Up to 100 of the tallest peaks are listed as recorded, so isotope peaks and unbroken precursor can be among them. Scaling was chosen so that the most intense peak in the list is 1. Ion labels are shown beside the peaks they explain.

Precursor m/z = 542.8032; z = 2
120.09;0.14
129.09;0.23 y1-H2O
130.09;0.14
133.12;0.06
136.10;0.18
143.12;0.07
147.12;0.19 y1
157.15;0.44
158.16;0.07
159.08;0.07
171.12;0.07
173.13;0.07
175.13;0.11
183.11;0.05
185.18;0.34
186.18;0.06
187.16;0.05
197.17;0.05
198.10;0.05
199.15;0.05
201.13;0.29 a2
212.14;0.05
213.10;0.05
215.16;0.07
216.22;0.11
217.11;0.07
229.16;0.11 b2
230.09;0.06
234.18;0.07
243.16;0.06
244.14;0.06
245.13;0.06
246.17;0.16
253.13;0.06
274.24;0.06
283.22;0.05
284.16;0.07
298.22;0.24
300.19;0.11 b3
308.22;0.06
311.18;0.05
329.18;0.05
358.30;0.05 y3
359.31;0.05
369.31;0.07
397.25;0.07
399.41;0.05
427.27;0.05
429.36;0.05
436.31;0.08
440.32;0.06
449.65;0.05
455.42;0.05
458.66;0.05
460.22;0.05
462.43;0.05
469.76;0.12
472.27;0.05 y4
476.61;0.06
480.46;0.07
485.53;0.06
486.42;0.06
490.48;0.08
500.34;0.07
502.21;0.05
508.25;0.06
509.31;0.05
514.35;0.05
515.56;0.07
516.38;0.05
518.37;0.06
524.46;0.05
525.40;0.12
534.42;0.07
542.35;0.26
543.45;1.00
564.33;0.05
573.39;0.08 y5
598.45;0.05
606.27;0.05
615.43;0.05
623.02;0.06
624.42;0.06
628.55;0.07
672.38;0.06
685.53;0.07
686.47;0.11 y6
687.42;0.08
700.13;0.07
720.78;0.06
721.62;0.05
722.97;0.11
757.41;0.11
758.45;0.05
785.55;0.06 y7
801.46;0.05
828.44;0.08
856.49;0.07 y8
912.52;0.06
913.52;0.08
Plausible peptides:
1. DIAVLTNNPK (0.90)
Theoretical neutral mass: 1083.5924 Da; Intensity explained: 14%; Bonds covered: 7 of 9; Organism: Exaiptasia diaphana; Observed mass: 1083.592 Da; Order not shown by the fragments: D1-I2, N8-P9

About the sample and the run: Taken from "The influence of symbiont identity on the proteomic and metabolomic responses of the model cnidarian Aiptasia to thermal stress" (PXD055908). Species: Exaiptasia diaphana. Sample details: material: host tissue fraction (symbionts removed). Proteolytic enzyme: trypsin. Instrument = Orbitrap Fusion Lumos; fragmentation = HCD. Low-resolution MS/MS; allow 0.5 m/z on fragment masses.